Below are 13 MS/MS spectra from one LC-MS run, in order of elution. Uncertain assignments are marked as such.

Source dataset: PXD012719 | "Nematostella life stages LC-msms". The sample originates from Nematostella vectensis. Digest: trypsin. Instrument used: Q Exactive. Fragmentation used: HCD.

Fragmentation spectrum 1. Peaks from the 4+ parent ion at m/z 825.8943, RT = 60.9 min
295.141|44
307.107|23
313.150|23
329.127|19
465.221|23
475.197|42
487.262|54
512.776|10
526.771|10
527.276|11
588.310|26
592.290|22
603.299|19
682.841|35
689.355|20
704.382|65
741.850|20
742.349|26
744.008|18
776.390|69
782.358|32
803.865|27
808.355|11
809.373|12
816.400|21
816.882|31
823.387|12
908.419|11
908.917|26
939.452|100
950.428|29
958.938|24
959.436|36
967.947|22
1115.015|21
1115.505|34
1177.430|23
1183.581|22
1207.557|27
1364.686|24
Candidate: RVPVHDPNHMPSDYSTTPGGTIYSTTPGGTR as its M+2 isotope (probable)
Theoretical neutral mass: 3297.5473 Da; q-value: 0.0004; Precursor neutral mass: 3299.548 Da (M+2 peak)
Fragment ions: 939.452 = y9, 776.390 = y8, 704.382 = b6, 487.262 = y5, 959.436 = b17-NH3^2, 682.841 = y14^2, 1115.505 = b21-NH3^2, 588.310 = y6, 742.349 = b13^2 M+1, 908.917 = b16-NH3^2, 958.938 = b17-H2O^2, 1364.686 = y14, 313.150 = int TPGG, 1183.581 = b10, 592.290 = b10^2, 967.947 = b17^2, 1115.015 = b21-H2O^2, 689.355 = y7, 741.850 = b13^2, 823.387 = b14^2, 908.419 = b16-H2O^2, 527.276 = b9^2 M+1, 526.771 = b9^2

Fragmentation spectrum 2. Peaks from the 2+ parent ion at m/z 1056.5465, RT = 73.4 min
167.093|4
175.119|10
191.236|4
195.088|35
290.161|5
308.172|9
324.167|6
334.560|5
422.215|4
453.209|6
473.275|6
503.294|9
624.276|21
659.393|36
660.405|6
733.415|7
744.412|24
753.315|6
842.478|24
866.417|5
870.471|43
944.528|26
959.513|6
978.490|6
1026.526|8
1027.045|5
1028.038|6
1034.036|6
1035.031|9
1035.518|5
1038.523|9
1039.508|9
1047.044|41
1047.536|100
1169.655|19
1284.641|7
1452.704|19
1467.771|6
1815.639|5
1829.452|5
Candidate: GHINSDEIKETIDRLNTR as its M+1 isotope (confident)
Theoretical neutral mass: 2110.0767 Da; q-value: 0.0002; Precursor neutral mass: 2111.078 Da (M+1 peak)
Fragment ions: 1047.536 = precursor-NH3^2, 870.471 = y7-NH3, 1047.044 = precursor-H2O^2, 659.393 = y5, 195.088 = b2, 744.412 = y12^2, 624.276 = b6, 1452.704 = b13, 175.119 = y1, 503.294 = y4, 308.172 = b3, 753.315 = b7, 290.161 = b3-H2O, 167.093 = a2, 422.215 = b4

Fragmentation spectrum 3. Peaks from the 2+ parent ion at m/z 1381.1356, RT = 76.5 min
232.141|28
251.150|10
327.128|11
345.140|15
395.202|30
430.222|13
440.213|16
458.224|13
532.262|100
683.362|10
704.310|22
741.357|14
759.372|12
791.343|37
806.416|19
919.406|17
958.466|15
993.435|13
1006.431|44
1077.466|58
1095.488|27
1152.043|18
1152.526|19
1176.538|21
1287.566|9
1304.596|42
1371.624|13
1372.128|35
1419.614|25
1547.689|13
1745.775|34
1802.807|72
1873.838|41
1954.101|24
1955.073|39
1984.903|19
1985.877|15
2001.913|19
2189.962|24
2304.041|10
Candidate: AGESILGMQAGPTQDQVASQSGDHYGR as its M+1 isotope (confident)
Theoretical neutral mass: 2759.2569 Da; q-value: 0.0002; Precursor neutral mass: 2760.257 Da (M+1 peak)
Fragment ions: 532.262 = y4, 1802.807 = y17, 1077.466 = y10, 1006.431 = y9, 1304.596 = y12, 1873.838 = y18, 791.343 = y7, 1372.128 = precursor-NH3^2, 1745.775 = y16, 395.202 = y3, 232.141 = y2, 1095.488 = y21^2, 1419.614 = y13, 2189.962 = y21, 704.310 = y6, 1176.538 = y11, 2001.913 = y19, 919.406 = y8, 440.213 = b5-H2O, 958.466 = b10, 345.140 = b4, 741.357 = b8-H2O, 1371.624 = precursor-H2O^2, 458.224 = b5, 1547.689 = y14, 759.372 = b8, 327.128 = b4-H2O, 1287.566 = y12-NH3

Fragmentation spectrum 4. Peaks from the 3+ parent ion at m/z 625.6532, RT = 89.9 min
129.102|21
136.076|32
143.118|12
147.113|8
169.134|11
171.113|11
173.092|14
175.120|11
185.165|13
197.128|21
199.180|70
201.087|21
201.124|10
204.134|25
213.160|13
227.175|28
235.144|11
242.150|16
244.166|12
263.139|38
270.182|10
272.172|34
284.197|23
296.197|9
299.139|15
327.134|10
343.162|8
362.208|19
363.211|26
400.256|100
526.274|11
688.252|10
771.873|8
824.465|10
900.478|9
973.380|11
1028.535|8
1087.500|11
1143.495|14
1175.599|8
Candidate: AEVVNWFQEEELPKR as its M+1 isotope (likely)
Precursor neutral mass: 1873.938 Da (M+1 peak)
Fragment ions: 201.087 = b2, 173.092 = a2, 175.120 = y1, 900.478 = y7, 1028.535 = y8, 1175.599 = y9

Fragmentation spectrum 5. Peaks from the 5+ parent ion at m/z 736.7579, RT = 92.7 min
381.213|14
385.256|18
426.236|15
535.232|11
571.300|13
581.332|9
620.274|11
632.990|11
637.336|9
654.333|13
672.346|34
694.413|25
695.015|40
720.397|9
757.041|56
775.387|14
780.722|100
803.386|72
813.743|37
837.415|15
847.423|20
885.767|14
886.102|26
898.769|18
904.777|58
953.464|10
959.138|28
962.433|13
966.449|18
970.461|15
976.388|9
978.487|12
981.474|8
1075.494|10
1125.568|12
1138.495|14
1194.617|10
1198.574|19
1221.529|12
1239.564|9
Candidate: RWVETMYGDTVAWGEERPNQRPGETFAEPLR as its M+2 isotope (probable)
Theoretical neutral mass: 3676.7481 Da; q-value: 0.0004; Precursor neutral mass: 3678.753 Da (M+2 peak)
Fragment ions: 780.722 = y20^3, 803.386 = b6, 904.777 = y24^3, 757.041 = y19^3, 695.015 = y18^3, 813.743 = y21^3, 672.346 = b5, 959.138 = y25^3, 886.102 = y23^3 M+1, 847.423 = y22^3, 966.449 = b7, 385.256 = y3, 885.767 = y23^3, 775.387 = a6, 1138.495 = b9, 571.300 = b4, 654.333 = b5-H2O, 1221.529 = b10-H2O, 620.274 = b10^2, 632.990 = y16^3, 1239.564 = b10

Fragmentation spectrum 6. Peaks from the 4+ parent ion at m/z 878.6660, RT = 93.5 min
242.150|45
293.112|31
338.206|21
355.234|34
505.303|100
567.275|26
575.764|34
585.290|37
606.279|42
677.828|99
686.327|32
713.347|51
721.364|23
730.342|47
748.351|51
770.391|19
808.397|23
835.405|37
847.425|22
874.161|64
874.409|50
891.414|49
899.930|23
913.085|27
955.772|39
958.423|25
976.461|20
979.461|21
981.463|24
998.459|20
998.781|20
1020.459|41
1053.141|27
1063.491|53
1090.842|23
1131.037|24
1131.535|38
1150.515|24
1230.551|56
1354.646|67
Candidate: QLLYEGAYIGNYPLHDGDDEVKEGETISNDR as its M+1 isotope (probable)
Theoretical neutral mass: 3509.6223 Da; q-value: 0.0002; Precursor neutral mass: 3510.635 Da (M+1 peak)
Fragment ions: 874.161 = precursor-NH3^4, 1230.551 = y22^2, 1063.491 = y19^2, 874.409 = precursor-NH3^4 M+1, 891.414 = y8, 242.150 = b2, 1020.459 = y9, 1131.535 = y10-NH3, 355.234 = b3, 958.423 = y17^2, 338.206 = b3-NH3, 998.459 = y27^3

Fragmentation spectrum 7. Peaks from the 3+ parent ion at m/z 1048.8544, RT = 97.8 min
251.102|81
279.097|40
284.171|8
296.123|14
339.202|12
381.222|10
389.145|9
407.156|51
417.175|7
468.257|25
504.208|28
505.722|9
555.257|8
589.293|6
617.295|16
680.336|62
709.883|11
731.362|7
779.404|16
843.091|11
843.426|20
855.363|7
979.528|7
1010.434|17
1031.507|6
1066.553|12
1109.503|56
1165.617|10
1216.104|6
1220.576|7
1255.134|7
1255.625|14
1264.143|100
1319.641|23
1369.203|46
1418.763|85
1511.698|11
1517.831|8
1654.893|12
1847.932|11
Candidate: DYQPIPGMSENASVHVPGVVSTVVPDSPHK as its M+1 isotope (confident)
Theoretical neutral mass: 3142.5393 Da; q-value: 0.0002; Precursor neutral mass: 3143.541 Da (M+1 peak)
Fragment ions: 1264.143 = y25^2, 1418.763 = y14, 251.102 = a2, 680.336 = y6, 407.156 = b3, 1369.203 = y27^2, 279.097 = b2, 504.208 = b4, 468.257 = y4, 617.295 = b5, 779.404 = y7, 1255.625 = y25-NH3^2, 339.202 = int QPI, 1066.553 = y10, 1654.893 = y16, 709.883 = y14^2, 1165.617 = y11, 381.222 = y3, 389.145 = b3-H2O, 1517.831 = y15, 284.171 = y2, 1255.134 = y25-H2O^2, 979.528 = y9

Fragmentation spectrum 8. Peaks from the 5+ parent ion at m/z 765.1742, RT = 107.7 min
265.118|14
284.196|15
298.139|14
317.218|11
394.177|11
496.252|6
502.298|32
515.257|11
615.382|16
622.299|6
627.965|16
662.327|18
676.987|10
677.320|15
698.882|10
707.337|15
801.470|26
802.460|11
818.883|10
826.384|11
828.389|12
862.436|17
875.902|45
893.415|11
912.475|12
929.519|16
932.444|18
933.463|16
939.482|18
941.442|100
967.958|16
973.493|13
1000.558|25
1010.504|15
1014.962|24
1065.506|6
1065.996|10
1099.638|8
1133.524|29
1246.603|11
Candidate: GGLSHSPQAGVSDKEGENLANAGSC(+57.02)PEAVAQWIGQLGK as its M+2 isotope (probable)
Theoretical neutral mass: 3818.8282 Da; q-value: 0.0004; Precursor neutral mass: 3820.835 Da (M+2 peak)
Fragment ions: 875.902 = b18^2, 502.298 = y5, 1000.558 = y9, 932.444 = b19^2, 929.519 = y8, 615.382 = y6, 967.958 = b20^2, 707.337 = b22^3, 298.139 = int PEA, 973.493 = b11-H2O, 317.218 = y3, 698.882 = y13^2, 818.883 = b17^2, 496.252 = b11^2

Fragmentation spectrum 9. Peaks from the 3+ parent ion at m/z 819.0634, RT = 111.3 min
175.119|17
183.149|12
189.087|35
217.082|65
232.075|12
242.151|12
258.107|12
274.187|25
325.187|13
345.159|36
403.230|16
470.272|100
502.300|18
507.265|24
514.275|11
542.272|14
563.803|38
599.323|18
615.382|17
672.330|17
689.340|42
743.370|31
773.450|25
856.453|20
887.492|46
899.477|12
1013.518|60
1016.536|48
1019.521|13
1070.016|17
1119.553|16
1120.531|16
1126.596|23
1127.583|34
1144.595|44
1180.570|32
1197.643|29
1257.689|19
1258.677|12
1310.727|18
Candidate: SEVDETQEFIKEYIASDPTPR as its M+1 isotope (probable)
Theoretical neutral mass: 2453.1598 Da; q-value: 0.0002; Precursor neutral mass: 2454.168 Da (M+1 peak)
Fragment ions: 470.272 = y4, 217.082 = b2, 189.087 = a2, 743.370 = y7, 856.453 = y8, 175.119 = y1, 672.330 = y6, 1070.016 = y18^2, 1119.553 = y19^2, 1019.521 = y9

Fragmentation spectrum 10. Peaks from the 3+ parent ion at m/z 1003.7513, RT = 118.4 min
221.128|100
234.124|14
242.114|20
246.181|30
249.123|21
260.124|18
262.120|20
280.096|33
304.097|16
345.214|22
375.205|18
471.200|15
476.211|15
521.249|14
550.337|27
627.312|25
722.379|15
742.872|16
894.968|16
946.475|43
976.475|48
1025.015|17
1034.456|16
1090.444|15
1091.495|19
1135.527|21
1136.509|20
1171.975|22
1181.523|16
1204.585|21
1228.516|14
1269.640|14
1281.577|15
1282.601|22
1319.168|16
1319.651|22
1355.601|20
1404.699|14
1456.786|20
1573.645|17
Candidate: TFDGMLYNFESEGC(+57.02)GYTFMEHEDVK as its M+3 isotope (possible) / TFDGMLYN(+0.98)FESEGC(+57.02)GYTFMEHEDVK as its M+2 isotope (unlikely)
Precursor neutral mass: 3008.232 Da (M+3 peak)
Fragment ions under the best match: 221.128 = a2, 246.181 = y2, 627.312 = y5, 249.123 = b2, 1135.527 = y9, 1355.601 = y11, 304.097 = int DGM, 1034.456 = y8

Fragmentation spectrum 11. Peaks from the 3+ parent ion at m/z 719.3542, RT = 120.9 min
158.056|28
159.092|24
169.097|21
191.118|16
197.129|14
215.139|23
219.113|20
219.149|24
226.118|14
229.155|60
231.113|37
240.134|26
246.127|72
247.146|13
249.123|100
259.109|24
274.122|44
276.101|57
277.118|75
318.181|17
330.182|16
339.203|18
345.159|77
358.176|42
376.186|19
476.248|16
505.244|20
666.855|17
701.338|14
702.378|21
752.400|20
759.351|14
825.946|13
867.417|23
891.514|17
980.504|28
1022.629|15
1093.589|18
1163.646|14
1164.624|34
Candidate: FEDTTEALAAATAAIEGKMSK as its M+1 isotope (unlikely) / NIEQLNEELQQQDEAIAK(+43.01) (unlikely)
Precursor neutral mass: 2155.041 Da (M+1 peak)
Fragment ions under the best match: 249.123 = a2, 277.118 = b2, 259.109 = b2-H2O, 476.248 = y4-NH3, 247.146 = y4^2

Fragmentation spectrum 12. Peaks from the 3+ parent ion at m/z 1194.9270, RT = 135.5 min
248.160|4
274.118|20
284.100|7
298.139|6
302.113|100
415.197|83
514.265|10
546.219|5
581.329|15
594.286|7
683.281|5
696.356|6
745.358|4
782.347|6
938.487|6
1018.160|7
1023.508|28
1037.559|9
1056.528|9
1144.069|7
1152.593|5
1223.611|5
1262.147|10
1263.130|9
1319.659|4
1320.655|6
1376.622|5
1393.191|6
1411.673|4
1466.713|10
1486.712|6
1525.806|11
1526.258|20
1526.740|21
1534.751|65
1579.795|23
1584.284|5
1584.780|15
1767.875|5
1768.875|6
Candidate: DWIVPADFDHVGAEVTHLINEADVNKDGYLTK as its M+1 isotope (confident)
Theoretical neutral mass: 3580.7474 Da; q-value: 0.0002; Precursor neutral mass: 3581.759 Da (M+1 peak)
Fragment ions: 302.113 = b2, 415.197 = b3, 1534.751 = y28^2, 1579.795 = y14, 274.118 = a2, 581.329 = y5, 1584.780 = y29^2 M+1, 1466.713 = y13, 514.265 = b4, 1262.147 = y23^2, 1056.528 = y29^3, 1037.559 = y9, 284.100 = b2-H2O, 696.356 = y6, 1393.191 = y25^2, 938.487 = y8, 1152.593 = y10, 683.281 = int PADFDH, 1584.284 = y29^2, 546.219 = int PADFD, 1319.659 = y24^2, 248.160 = y2

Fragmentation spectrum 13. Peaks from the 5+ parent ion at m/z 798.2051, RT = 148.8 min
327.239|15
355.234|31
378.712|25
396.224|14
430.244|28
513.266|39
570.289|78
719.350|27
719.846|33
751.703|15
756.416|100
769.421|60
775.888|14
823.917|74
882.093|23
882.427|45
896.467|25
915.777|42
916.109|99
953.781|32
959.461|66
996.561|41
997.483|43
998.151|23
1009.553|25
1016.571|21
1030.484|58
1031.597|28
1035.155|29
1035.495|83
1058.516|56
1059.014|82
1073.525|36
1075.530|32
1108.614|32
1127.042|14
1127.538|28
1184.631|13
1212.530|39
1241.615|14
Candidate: LAGILDWINLMTYDLHGPWEPYTGHHTALVGPPGDK as its M+2 isotope (probable)
Theoretical neutral mass: 3983.9669 Da; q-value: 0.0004; Precursor neutral mass: 3985.989 Da (M+2 peak)
Fragment ions: 916.109 = y25^3 M+1, 1035.495 = y28^3 M+1, 1059.014 = y20^2 M+1, 570.289 = y6, 823.917 = y16^2, 959.461 = y26^3, 769.421 = b7, 1058.516 = y20^2, 882.427 = y24^3 M+1, 915.777 = y25^3, 996.561 = b9, 513.266 = y5, 355.234 = b4, 1035.155 = y28^3, 1127.538 = y21^2 M+1, 882.093 = y24^3, 327.239 = a4, 751.703 = y21^3, 1127.042 = y21^2